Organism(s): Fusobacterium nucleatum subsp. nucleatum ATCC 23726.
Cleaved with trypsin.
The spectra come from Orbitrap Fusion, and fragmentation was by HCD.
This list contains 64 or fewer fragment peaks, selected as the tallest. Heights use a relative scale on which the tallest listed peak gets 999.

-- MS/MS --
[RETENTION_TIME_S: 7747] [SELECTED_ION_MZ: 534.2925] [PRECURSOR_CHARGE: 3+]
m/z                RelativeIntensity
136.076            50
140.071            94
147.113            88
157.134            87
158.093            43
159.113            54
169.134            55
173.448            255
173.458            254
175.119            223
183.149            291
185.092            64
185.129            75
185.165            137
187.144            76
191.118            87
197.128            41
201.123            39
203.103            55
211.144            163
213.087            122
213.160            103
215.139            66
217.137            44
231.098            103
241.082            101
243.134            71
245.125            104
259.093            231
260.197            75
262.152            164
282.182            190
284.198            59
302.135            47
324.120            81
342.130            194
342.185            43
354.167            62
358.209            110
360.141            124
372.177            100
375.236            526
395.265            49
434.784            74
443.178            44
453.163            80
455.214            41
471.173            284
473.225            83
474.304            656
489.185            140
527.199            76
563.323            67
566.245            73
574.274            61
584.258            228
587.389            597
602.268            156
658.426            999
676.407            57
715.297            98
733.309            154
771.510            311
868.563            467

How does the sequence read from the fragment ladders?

The 3+ precursor ion, m/z 534.2925, has neutral mass 1599.856 Da.

Here is the y series, read from the C-terminus and starting from water plus a proton (19.018):
y1 175.119: +156.101 = R
y2 262.152: +87.033 = S
y3 375.236: +113.084 = L/I
y4 474.304: +99.068 = V
y5 587.389: +113.085 = L/I
y6 658.426: +71.037 = A
y7 771.510: +113.084 = L/I
y8 868.563: +97.053 = P
MH+ minus the last y ion: 732.30 = an open gap

b ladder, read from the N-terminal end, beginning with a proton (1.007):
b2 231.098: +230.091 = possibly E + T, or M + V (order not shown)
b3 360.141: +129.043 = E
b4 489.185: +129.044 = E
b5 602.268: +113.083 = L/I
b6 733.309: +131.041 = M

So far the sequence reads [230.091 Da]EELMPLALVLSR, with masses in place of the unread parts. Each L may be isoleucine.

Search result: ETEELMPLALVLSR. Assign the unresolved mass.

ET accounts for the 230.091 gap (calc. 230.090).
The peptide's calculated mass is 1599.854 Da.

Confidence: 99%
Ion assignments: 175.119 -> y1; 262.152 -> y2; 375.236 -> y3; 474.304 -> y4; 587.389 -> y5; 658.426 -> y6; 771.510 -> y7; 868.563 -> y8; 434.784 -> y8^2; 231.098 -> b2; 360.141 -> b3; 489.185 -> b4; 602.268 -> b5; 733.309 -> b6; 158.093 -> y1-NH3; 245.125 -> y2-NH3; 358.209 -> y3-NH3; 213.087 -> b2-H2O; 342.130 -> b3-H2O; 471.173 -> b4-H2O; 584.258 -> b5-H2O; 715.297 -> b6-H2O; 203.103 -> a2; 574.274 -> a5; 157.134 -> int LA-CO; 183.149 -> int PL-CO; 185.129 -> int LA; 185.165 -> int LV-CO; 201.123 -> int LS; 211.144 -> int PL; 213.160 -> int LV; 215.139 -> int EL-CO; 241.082 -> int EE-H2O; 243.134 -> int EL; 259.093 -> int EE; 282.182 -> int PLA; 284.198 -> int ALV; 342.185 -> int LMP; 354.167 -> int EEL-H2O; 372.177 -> int EEL; 395.265 -> int PLAL; 473.225 -> int TEEL